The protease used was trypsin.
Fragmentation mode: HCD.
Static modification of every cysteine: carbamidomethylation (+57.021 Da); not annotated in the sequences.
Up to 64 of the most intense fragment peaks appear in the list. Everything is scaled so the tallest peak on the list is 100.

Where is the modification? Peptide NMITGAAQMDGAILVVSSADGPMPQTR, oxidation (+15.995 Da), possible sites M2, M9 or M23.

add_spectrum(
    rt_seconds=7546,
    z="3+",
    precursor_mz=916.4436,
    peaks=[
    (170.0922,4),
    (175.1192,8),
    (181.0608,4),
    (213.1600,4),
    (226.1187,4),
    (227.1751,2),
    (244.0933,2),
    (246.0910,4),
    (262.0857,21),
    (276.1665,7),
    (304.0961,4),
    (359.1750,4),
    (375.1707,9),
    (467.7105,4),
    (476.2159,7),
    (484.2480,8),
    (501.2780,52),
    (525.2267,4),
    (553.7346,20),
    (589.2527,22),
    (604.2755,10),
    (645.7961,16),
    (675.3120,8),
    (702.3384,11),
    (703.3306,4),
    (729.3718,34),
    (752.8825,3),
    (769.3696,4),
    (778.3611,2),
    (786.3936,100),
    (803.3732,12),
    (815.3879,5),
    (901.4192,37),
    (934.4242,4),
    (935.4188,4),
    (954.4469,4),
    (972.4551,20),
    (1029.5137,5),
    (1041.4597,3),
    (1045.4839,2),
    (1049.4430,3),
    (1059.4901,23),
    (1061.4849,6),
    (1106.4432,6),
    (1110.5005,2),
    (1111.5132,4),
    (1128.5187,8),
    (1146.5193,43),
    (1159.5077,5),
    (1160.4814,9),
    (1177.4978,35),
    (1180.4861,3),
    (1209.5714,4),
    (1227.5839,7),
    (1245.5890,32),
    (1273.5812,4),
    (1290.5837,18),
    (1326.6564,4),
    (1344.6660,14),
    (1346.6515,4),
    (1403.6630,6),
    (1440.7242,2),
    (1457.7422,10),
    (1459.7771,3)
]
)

Position of the modification: M2. Written out: NM(+15.99)ITGAAQMDGAILVVSSADGPMPQTR. b2 at 262.0857, b6 at 604.2755 and b8 at 803.3732 will fit M2 but will not fit M9. The ion evidence from y7 at 786.3936, y8 at 901.4192 and y11 at 1146.5193 matches a modified M2 and not a modification on M23.

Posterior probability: 0.99
Identified fragments: 175.12 y1, 276.17 y2, 501.28 y4, 729.37 y6, 786.39 y7, 901.42 y8, 972.46 y9, 1059.49 y10, 1146.52 y11, 1245.59 y12, 1344.67 y13, 1457.74 y14, 262.09 b2, 375.17 b3, 476.22 b4, 604.28 b6, 675.31 b7, 803.37 b8, 1049.44 b10, 1177.50 b12, 1290.58 b13, 1403.66 b14, 484.25 y4-NH3, 769.37 y7-NH3, 954.45 y9-H2O, 1128.52 y11-H2O, 1227.58 y12-H2O, 1326.66 y13-H2O, 1440.72 y14-NH3, 1160.48 b12-NH3, 213.16 int. LV, 226.12 int. PQ, 227.18 int. IL, 244.09 int. DGA, 304.10 int. MDG